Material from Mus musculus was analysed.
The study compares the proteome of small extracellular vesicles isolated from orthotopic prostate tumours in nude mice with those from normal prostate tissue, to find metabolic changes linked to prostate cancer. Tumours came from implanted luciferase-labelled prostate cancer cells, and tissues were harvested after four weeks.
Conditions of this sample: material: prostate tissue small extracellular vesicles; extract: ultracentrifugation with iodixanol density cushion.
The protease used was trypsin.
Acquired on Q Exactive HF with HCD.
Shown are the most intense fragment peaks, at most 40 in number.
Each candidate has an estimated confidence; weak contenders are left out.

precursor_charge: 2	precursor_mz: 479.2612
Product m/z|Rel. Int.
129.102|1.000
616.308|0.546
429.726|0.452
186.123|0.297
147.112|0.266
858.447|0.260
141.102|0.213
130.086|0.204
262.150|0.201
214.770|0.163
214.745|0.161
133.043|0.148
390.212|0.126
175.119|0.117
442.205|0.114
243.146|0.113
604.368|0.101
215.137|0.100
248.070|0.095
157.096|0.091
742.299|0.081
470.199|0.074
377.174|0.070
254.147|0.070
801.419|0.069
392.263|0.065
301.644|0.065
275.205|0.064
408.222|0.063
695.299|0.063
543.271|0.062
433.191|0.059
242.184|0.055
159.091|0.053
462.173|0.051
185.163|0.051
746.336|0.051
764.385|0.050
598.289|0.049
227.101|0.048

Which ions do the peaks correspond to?
y1 +K at 147.112, y3 +GW at 390.212, y5 +PE at 616.308, y7 +GK at 801.419, y8 +G at 858.447, y8++ at 429.726, b2 +VG at 157.096, y1-NH3 at 130.086, a2 at 129.102, a3 at 186.123, internal-PE at 227.101, internal-GGK at 243.146, internal-PEGW at 470.199, immonium W at 159.091

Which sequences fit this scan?
VGGKPEGWK
Match probability: 99%

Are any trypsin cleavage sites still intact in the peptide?
Missed sites: 0.

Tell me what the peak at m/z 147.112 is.
m/z 147.112 = y1; the last residue (K), charge 1+.

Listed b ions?
b2.